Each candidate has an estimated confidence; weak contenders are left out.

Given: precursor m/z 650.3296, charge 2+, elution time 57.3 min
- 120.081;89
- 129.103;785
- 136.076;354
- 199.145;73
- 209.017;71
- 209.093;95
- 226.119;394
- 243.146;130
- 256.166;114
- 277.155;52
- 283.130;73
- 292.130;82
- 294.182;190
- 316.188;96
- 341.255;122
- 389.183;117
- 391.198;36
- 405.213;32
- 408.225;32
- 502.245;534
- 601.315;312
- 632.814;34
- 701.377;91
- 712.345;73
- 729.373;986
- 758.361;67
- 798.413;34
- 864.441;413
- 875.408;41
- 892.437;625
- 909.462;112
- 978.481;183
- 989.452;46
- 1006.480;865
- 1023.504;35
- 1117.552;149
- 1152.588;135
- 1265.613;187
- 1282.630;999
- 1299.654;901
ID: RVMDVQYNKF - confident, 99%
Elemental formula: C58H90N16O16S
Calculated monoisotopic mass: 1298.6441 Da
Precursor error: +0.4 ppm
Cleavages seen: 5 of 9
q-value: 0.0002
Protein's organism: Homo sapiens
Precursor neutral mass: 1298.645 Da
Residues the ladder does not order: R1-D4, K9-F10
Fragment matches:
- 120.081;89 <immonium F>
- 129.103;785 <?>
- 136.076;354 <immonium Y>
- 199.145;73 <?>
- 209.017;71 <?>
- 209.093;95 <?>
- 226.119;394 <?>
- 243.146;130 <internal NK>
- 256.166;114 <?>
- 277.155;52 <y2-NH3>
- 283.130;73 <?>
- 292.130;82 <internal QY>
- 294.182;190 <y2>
- 316.188;96 <?>
- 341.255;122 <?>
- 389.183;117 <?>
- 391.198;36 <y3-NH3>
- 405.213;32 <?>
- 408.225;32 <y3>
- 502.245;534 <b4>
- 601.315;312 <b5>
- 632.814;34 <?>
- 701.377;91 <a6>
- 712.345;73 <b6-NH3>
- 729.373;986 <b6>
- 758.361;67 <?>
- 798.413;34 <y6>
- 864.441;413 <a7>
- 875.408;41 <b7-NH3>
- 892.437;625 <b7>
- 909.462;112 <?>
- 978.481;183 <a8>
- 989.452;46 <b8-NH3>
- 1006.480;865 <b8>
- 1023.504;35 <?>
- 1117.552;149 <b9-NH3>
- 1152.588;135 <?>
- 1265.613;187 <?>
- 1282.630;999 <?>
- 1299.654;901 <p>

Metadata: Sample: Homo sapiens. Sample conditions: material: ovarian tumor tissue; clinical group: high-grade serous ovarian carcinoma; extract: MHC class I immunoprecipitated peptides (W6/32). These peptides were analyzed without prior protease digestion. The data come from Q Exactive HF.